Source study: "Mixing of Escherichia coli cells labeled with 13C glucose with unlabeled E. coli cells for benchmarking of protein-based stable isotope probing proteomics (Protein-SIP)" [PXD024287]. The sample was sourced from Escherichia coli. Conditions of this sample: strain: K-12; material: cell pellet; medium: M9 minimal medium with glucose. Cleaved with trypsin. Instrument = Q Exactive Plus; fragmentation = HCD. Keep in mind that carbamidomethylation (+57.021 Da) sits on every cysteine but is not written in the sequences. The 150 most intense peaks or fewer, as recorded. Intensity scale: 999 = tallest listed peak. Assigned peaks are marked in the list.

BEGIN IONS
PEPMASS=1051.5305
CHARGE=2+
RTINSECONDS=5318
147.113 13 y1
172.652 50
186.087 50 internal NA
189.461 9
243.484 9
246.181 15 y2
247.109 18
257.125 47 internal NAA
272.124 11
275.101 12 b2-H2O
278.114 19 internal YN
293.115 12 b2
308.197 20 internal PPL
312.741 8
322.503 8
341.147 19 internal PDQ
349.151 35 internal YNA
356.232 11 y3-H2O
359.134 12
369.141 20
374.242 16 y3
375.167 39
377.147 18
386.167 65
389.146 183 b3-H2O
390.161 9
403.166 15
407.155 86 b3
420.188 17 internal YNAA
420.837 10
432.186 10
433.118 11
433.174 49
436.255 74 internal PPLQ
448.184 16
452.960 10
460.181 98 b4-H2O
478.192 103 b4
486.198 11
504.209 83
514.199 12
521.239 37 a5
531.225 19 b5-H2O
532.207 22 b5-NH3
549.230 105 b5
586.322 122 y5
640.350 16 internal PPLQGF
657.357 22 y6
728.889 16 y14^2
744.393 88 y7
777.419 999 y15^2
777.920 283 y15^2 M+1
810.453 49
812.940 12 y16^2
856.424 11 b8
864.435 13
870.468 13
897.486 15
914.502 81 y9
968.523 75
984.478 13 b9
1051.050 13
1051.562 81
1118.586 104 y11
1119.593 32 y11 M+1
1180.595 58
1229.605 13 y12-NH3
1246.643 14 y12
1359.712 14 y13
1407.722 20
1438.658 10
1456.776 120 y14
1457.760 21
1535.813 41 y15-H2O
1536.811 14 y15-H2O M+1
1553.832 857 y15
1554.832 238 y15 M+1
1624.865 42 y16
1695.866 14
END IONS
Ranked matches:
1. EYNAAPPLQGFGISAPDQVK (near certain)
Monoisotopic mass: 2101.0480 Da
Precursor mass error: -0.7 ppm
Matched intensity: 82%
Source protein: Tryptophan synthase alpha chain (trpA, Q8X7B5)
Residues: 202-221
Taxon: Escherichia coli
Precursor neutral mass: 2101.046 Da
Residues whose order the peaks leave open: E1-Y2, G10-F11, G12-I13, P16-D17